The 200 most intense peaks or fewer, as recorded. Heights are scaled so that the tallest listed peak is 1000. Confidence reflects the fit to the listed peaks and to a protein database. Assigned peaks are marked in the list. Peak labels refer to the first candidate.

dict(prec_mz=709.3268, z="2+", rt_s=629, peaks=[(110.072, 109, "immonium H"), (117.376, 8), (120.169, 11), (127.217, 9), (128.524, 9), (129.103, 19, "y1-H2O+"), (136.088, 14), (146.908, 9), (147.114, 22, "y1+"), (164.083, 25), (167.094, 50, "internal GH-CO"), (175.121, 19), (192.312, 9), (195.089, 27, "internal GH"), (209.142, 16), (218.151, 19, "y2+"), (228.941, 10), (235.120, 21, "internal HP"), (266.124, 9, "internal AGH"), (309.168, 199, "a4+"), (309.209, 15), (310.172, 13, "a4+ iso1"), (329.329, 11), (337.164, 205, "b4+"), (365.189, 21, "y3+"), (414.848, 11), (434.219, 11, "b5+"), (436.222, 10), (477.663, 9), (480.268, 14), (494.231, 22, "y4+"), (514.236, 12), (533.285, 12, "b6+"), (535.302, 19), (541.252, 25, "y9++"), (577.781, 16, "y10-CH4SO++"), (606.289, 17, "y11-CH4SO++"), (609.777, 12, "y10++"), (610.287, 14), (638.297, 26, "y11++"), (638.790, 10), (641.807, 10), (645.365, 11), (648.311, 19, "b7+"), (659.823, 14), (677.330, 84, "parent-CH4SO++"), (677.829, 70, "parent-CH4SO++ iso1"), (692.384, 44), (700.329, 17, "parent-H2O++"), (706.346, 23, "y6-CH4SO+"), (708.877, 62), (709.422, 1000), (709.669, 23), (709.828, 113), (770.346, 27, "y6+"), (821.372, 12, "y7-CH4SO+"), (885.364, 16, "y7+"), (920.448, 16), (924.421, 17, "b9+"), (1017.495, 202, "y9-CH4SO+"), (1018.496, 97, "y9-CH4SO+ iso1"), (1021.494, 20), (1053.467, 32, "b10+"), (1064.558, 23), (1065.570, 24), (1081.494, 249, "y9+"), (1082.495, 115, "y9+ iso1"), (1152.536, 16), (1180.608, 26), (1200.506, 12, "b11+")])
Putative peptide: AAGHPVDFEEM[Oxidation]AK
Match confidence: high
Chemical formula: C61H92N16O21S; Intensity explained: 53%; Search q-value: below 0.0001; Protein's organism: Acididesulfobacillus acetoxydans; Observed mass: 1416.639 Da; Order taken from the database: F8-E9

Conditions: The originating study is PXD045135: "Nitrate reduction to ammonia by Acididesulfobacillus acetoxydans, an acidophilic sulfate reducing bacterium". Taxonomy: Acididesulfobacillus acetoxydans. Conditions of this sample: strain: DSM 29876; material: cells; medium: anoxic basal medium with glycerol and yeast extract; time: mid-exponential phase; treatment: nitrate as electron acceptor (20 mM nitrate). The protein sample was treated with trypsin for digestion. Note that the data were acquired on Orbitrap Exploris 480 with HCD fragmentation.